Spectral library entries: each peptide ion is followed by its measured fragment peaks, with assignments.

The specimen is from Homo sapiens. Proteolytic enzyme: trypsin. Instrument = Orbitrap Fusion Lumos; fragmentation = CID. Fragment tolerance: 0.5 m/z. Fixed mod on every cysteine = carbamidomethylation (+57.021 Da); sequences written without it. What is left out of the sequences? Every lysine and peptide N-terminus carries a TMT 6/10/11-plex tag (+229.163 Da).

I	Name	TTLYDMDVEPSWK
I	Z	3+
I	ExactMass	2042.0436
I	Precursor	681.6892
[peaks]
364.7 = 6,
373.8 = 72 = y4^2,
376.3 = 33 = y1,
438.3 = 11 = y5^2,
535.4 = 15 = b7^2,
545.4 = 9 = b3 or y7^2,
562.5 = 23 = y2,
584.9 = 72 = b8^2,
587.5 = 7,
589.2 = 6,
624.4 = 8,
628.5 = 8,
633.4 = 15,
637.4 = 9,
643.6 = 6,
649.5 = 71 = y3,
657.8 = 11,
659.2 = 9,
660.4 = 34,
663.9 = 6,
665.1 = 7,
667.1 = 7,
669.8 = 7,
672.9 = 21,
708.5 = 6 = b4,
728.7 = 5,
741.5 = 8,
746.5 = 100 = y4,
747.5 = 9 = y4 iso1,
815.5 = 6,
823.5 = 5 = b5,
825.6 = 22 = b12-H2O^2,
875.5 = 18 = y5,
954.6 = 10 = b6,
1069.6 = 29 = b7,
1076.5 = 6,
1077.6 = 10,
1168.7 = 13 = b8,
1297.7 = 50 = b9,
1298.7 = 10 = b9 iso1
Reliability: 99%

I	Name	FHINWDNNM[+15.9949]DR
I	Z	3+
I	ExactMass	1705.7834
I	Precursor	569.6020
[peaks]
243.6 = 5,
314.2 = 9 = b3^2,
357.2 = 5,
371.3 = 77 = b4^2,
377.3 = 5 = b1,
442.1 = 4,
450.3 = 15,
464.3 = 24 = b5^2,
475.2 = 7,
483.7 = 10 = y7^2,
513.3 = 12,
514.4 = 73 = b2,
521.9 = 45 = b6^2,
532.3 = 6,
536.9 = 10,
540.8 = 14 = y8^2,
542.6 = 39,
548.3 = 100,
551.3 = 9 = y4,
552.4 = 6,
558.2 = 65,
563.9 = 49 = precursor-H2O^3,
588.7 = 5,
597.4 = 8 = y9^2,
601.3 = 5,
617.7 = 6,
627.5 = 28 = b3,
635.9 = 4 = b8^2,
665.3 = 33 = y5,
716.4 = 5,
741.5 = 16 = b4,
758.4 = 6,
766.9 = 14 = b10^2,
774.9 = 9,
775.7 = 6,
776.6 = 6,
780.3 = 42 = y6,
966.5 = 35 = y7,
967.4 = 5 = y7 iso1,
1080.5 = 15 = y8
Reliability: 99%